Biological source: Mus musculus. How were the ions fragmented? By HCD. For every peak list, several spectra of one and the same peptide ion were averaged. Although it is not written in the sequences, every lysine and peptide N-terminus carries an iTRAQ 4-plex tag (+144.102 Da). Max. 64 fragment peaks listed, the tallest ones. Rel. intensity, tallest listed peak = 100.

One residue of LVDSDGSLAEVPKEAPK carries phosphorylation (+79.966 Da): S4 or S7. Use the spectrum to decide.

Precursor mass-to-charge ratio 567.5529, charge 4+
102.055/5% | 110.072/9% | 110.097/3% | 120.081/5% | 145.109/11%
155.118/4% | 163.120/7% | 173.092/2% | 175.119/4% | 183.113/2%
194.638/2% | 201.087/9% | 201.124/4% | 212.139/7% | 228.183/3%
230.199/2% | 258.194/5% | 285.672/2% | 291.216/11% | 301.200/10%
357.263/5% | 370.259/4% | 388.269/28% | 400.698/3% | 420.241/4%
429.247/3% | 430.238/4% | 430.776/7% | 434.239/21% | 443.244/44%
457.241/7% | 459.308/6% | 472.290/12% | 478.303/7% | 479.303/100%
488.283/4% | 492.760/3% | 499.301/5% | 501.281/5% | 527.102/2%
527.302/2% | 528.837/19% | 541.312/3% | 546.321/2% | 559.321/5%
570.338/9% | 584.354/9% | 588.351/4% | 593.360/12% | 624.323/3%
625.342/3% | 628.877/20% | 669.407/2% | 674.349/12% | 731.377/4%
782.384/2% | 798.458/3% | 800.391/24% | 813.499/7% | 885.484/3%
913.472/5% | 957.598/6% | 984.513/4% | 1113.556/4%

The residue carrying it is S7: LVDSDGS[+79.9663]LAEVPKEAPK. b4+ at 559.321, b5+ at 674.349 and b6+ at 731.377 can be matched with the modification on S7, but not with it on S4.

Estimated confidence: firm
Peak annotations:
- y1+, 291.216
- y2+, 388.269
- y2++, 194.638
- y3+, 459.308
- y4+, 588.351
- y5++, 430.776
- y6+, 957.598
- y6++, 479.303
- y7++, 528.837
- y8++, 593.360
- y9++, 628.877
- b1+, 258.194
- b2+, 357.263
- b3+, 472.290
- b4+, 559.321
- b5+, 674.349
- b6+, 731.377
- y2-H2O+, 370.259
- y4-H2O+, 570.338
- y4-H2O++, 285.672
- y8-H2O++, 584.354
- b4-H2O+, 541.312
- b7-H3PO4+, 800.391
- b8-H3PO4+, 913.472
- b9-H3PO4+, 984.513
- b10-H3PO4+, 1113.556
- a1+, 230.199
- int. AE-CO, 173.092
- int. AE, 201.087
- int. PKE, 499.301
- immonium E, 102.055
- whole tag, 145.109